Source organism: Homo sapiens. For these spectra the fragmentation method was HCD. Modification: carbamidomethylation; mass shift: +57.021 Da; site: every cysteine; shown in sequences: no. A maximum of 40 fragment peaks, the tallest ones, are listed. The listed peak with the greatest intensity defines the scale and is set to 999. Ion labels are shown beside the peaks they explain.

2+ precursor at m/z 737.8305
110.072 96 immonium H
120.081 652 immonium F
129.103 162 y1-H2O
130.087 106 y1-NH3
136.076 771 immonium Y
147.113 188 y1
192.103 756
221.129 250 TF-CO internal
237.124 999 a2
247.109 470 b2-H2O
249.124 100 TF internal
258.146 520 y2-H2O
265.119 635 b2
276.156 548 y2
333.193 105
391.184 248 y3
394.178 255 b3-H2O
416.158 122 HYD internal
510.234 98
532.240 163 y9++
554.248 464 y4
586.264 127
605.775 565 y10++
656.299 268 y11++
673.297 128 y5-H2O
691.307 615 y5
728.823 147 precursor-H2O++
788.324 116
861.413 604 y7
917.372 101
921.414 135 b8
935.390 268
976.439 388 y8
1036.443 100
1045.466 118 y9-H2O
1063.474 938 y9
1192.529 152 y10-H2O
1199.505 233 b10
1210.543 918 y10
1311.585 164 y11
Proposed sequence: YTFSDGLHYDEK [99%]
PTMs: none
Cleavages seen: 10 of 11
Taxon: Homo sapiens
Observed mass: 1473.646 Da
Order not fixed by the main ion series: G6-L7